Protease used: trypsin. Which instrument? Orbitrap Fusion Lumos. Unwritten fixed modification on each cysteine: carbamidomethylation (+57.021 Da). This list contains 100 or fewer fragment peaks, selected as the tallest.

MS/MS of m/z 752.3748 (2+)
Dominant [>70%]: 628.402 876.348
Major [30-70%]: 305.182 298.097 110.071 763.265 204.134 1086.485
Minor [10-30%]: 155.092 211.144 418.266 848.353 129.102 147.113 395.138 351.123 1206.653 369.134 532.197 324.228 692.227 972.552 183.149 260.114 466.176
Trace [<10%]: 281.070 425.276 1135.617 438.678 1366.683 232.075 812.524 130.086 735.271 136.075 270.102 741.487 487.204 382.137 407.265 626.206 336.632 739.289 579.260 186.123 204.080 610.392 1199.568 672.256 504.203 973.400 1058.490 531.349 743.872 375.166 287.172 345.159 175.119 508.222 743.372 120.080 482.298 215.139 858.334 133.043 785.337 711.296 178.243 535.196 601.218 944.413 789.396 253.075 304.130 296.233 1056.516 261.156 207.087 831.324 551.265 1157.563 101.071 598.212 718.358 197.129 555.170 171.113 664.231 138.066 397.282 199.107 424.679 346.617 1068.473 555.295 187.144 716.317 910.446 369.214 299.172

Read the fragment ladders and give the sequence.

Precursor (2+) at m/z 752.3748: neutral mass 1502.735 Da.

Starting from water plus a proton (19.018), the y series reads from the C-terminus:
y1 147.113: +128.095 = K
y2 204.134: +57.021 = G
y3 305.182: +101.048 = T
y4 418.266: +113.084 = L/I
y5 531.349: +113.083 = L/I
y6 628.402: +97.053 = P
y7 741.487: +113.085 = L/I
y8 812.524: +71.037 = A
y9 972.552: +160.028 = C(+57.02)
y10 1135.617: +163.065 = Y
y11 1206.653: +71.036 = A
y12 1366.683: +160.030 = C(+57.02)
Interval from the last y ion to the full peptide (MH+): 137.06 = H

b ladder (N-terminus first), start = proton (1.007):
b2 298.097: +297.090 = a gap that could be C(+57.02) + H
b3 369.134: +71.037 = A
b4 532.197: +163.063 = Y
b5 692.227: +160.030 = C(+57.02)
b6 763.265: +71.038 = A
b7 876.348: +113.083 = L/I
b8 973.400: +97.052 = P
b9 1086.485: +113.085 = L/I
b10 1199.568: +113.083 = L/I
The whole peptide (MH+ - H2O) lies 286.16 above the last b ion, matching unidentified residues

We match the spectrum to HCAYCAIPLITGK, calculated mass 1502.737 Da. The masses do not tell L from I, so that choice is not read from the ladders.

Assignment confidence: 99%
Peak labels:
  110.071 imm(H)
  129.102 y1-H2O+
  130.086 y1-NH3+
  133.043 imm(C(cam))
  136.075 imm(Y)
  147.113 y1+
  183.149 IP-CO internal
  186.123 y2-H2O+
  187.144 IT-CO internal
  197.129 IT-H2O internal
  204.080 CA-CO internal
  204.134 y2+
  211.144 IP internal
  215.139 IT internal
  232.075 CA internal
  270.102 a2+
  287.172 y3-H2O+
  298.097 b2+
  305.182 y3+
  324.228 IPL internal
  345.159 CAI internal
  351.123 b3-H2O+
  369.134 b3+
  382.137 b6++
  395.138 CAY internal
  418.266 y4+
  425.276 PLIT internal
  438.678 b7++
  466.176 AYCA internal
  482.298 PLITG internal
  487.204 b8++
  504.203 a4+
  508.222 YCAI internal
  531.349 y5+
  532.197 b4+
  555.170 CAYC internal
  610.392 y6-H2O+
  628.402 y6+
  664.231 a5+
  692.227 b5+
  735.271 a6+
  741.487 y7+
  743.372 prec-H2O++
  743.872 prec-H2O++ M+1
  763.265 b6+
  812.524 y8+
  848.353 a7+
  858.334 b7-H2O+
  876.348 b7+
  972.552 y9+
  973.400 b8+
  1058.490 a9+
  1068.473 b9-H2O+
  1086.485 b9+
  1135.617 y10+
  1199.568 b10+
  1206.653 y11+
  1366.683 y12+